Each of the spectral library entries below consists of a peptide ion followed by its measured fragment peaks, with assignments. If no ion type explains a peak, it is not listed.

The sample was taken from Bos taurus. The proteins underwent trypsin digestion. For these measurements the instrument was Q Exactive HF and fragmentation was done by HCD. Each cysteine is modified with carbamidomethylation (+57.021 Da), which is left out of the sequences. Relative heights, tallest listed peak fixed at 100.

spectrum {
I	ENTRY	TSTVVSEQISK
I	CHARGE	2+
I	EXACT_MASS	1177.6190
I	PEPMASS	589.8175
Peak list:
147.113 ... 16% <y1>; 161.092 ... 14% <a2>; 189.087 ... 13% <b2>; 234.145 ... 13% <y2>; 272.125 ... 27% <b3-H2O>;
345.139 ... 7% <int. SEQ>; 371.194 ... 23% <b4-H2O>; 389.202 ... 8% <b4>; 604.333 ... 8% <y5>; 691.362 ... 64% <y6>;
790.431 ... 100% <y7>; 889.494 ... 28% <y8>
}
Probability correct: 0.99